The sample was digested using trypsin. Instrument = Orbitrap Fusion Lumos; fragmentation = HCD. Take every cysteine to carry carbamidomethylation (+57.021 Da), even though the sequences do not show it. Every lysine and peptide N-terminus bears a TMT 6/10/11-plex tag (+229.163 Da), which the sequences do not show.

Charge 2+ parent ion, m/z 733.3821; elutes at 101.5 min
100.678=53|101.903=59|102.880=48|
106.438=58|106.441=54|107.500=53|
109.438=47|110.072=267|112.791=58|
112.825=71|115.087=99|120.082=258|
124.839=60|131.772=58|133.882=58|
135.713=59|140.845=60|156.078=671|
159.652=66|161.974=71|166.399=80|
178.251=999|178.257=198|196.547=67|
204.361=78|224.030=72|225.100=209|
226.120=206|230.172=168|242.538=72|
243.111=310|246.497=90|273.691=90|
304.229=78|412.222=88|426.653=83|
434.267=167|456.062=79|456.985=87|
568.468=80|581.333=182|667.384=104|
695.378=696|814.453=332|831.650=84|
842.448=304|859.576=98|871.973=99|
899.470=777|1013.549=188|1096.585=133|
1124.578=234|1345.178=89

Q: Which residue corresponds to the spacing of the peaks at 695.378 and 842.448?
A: Gap 147.070: phenylalanine (F), residue mass 147.068.

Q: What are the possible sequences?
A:
1. GFFNFGPQVSH (0.99)

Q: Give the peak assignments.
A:
m/z 156.078: y1+
m/z 243.111: y2+
m/z 434.267: b2+
m/z 581.333: b3+
m/z 695.378: b4+
m/z 842.448: b5+
m/z 899.470: b6+
m/z 1124.578: b8+
m/z 225.100: y2-H2O+
m/z 667.384: a4+
m/z 814.453: a5+
m/z 1096.585: a8+
m/z 226.120: internal-PQ
m/z 412.222: internal-PQVS
m/z 110.072: H immonium
m/z 120.082: F immonium
m/z 230.172: tag ion